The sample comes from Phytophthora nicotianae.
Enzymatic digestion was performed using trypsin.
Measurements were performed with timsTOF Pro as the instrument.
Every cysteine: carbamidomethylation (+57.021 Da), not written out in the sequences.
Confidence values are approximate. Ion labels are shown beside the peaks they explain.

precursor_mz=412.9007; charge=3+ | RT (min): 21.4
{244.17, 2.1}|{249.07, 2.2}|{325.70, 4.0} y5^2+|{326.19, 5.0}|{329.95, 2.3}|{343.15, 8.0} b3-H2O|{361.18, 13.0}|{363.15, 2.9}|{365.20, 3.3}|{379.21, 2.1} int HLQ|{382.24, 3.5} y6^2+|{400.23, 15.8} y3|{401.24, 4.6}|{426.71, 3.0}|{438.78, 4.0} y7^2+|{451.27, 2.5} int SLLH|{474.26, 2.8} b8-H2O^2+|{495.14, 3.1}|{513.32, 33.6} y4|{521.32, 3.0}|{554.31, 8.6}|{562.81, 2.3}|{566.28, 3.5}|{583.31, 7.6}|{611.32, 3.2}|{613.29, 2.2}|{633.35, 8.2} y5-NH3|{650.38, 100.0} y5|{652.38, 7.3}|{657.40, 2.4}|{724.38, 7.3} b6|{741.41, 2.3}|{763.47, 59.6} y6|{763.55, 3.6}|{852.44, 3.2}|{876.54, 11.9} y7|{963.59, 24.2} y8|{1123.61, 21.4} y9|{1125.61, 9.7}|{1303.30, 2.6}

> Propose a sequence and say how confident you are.
1) ICSLLHLQPR (confident)

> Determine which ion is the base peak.
That's y5 at m/z 650.38, in other words the last 5 residues (HLQPR), charge 1+.

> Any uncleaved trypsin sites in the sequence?
None.